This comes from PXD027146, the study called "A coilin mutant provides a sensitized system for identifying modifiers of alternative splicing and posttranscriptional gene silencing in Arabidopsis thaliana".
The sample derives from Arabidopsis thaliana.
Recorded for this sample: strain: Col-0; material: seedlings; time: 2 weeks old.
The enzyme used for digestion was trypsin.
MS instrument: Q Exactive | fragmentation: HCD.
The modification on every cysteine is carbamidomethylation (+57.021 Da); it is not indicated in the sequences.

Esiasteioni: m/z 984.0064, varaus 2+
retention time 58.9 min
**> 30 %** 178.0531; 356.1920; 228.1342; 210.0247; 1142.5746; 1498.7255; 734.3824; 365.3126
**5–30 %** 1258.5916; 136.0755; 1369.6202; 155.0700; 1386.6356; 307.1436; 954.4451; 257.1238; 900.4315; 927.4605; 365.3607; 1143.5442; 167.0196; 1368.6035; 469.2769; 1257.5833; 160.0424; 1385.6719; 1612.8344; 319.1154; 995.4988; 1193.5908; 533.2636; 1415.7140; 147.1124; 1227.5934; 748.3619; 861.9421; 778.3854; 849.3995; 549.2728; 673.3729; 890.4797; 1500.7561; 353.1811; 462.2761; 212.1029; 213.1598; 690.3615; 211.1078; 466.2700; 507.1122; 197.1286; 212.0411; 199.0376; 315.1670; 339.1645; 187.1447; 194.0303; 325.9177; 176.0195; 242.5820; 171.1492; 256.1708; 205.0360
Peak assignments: 147.1124 [y1 +K], 307.1436 [y2 +C], 549.2728 [y4 +EL], 734.3824 [y6 +GK], 995.4988 [y8 +FN], 1142.5746 [y9 +F], 1257.5833 [y10 +D], 1385.6719 [y11 +Q], 1498.7255 [y12 +L], 228.1342 [b2 +VQ], 356.1920 [b3 +Q], 469.2769 [b4 +L], 1368.6035 [y11-17], 861.9421 [y14-17^2], 211.1078 [b2-17], 339.1645 [b3-17], 315.1670 [int(GKE)], 1258.5916 [y10+i]
Candidates, best first:
1) VQQLLQDFFNGKELCK, probability 0.99
PTMs: only the fixed ones | Chemical formula: C88H139N23O26S | Monoisotopic mass: 1965.9982 Da | Mass error: +0.0 ppm | Share of listed intensity explained: 37% | Cleavages seen: 11 of 15 | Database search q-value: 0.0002 | Observed mass: 1965.998 Da | Residues whose order the peaks leave open: V1-Q2, F9-N10, G11-K12, E13-L14